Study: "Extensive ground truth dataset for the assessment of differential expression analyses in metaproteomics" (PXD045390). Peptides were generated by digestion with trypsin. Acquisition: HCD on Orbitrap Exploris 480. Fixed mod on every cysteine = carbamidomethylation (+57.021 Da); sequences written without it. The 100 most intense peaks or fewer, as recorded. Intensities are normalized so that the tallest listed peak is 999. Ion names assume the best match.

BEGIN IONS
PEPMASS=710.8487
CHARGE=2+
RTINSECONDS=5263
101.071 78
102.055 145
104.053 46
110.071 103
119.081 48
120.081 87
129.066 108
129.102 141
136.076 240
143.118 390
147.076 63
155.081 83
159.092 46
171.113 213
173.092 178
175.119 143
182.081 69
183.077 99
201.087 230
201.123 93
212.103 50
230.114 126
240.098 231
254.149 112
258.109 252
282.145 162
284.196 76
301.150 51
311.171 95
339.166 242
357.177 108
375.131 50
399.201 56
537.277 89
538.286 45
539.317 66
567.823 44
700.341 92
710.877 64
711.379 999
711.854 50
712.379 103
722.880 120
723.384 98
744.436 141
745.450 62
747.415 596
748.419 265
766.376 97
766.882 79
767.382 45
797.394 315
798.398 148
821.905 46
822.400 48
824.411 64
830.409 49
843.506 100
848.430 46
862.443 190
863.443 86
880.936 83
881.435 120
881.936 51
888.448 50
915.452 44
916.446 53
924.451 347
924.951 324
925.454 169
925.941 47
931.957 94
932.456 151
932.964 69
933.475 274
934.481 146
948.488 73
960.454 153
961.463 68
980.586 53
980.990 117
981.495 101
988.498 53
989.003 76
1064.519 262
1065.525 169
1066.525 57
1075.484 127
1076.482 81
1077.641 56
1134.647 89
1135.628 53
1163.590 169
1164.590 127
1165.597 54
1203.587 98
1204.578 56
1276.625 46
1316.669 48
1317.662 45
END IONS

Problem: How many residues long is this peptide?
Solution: It contains 12 residues.

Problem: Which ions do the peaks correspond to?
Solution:
175.119 → y1 +R
747.415 → y6
862.443 → y7 +D
933.475 → y8 +A
1064.519 → y9 +M
1163.590 → y10 +V
258.109 → b2 +EQ
357.177 → b3 +V
916.446 → y8-NH3
240.098 → b2-H2O
339.166 → b3-H2O
102.055 → a1
230.114 → a2
101.071 → Q immonium
104.053 → M immonium
120.081 → F immonium
748.419 → y6 isotope
863.443 → y7 isotope
934.481 → y8 isotope
1065.525 → y9 isotope
1066.525 → y9 2nd isotope
1164.590 → y10 isotope
1165.597 → y10 2nd isotope

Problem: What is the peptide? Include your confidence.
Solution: {"EQVMADPNLFTR": 0.98}
Probably co-isolated: GLISTQSGALKDYPYGFASR/3 at m/z 711.03, with b2 171.113, b3 284.196, y5 537.277, y6 700.341, y7 797.394, y8 960.454, y9 1075.484, y10 1203.587, y11 1316.669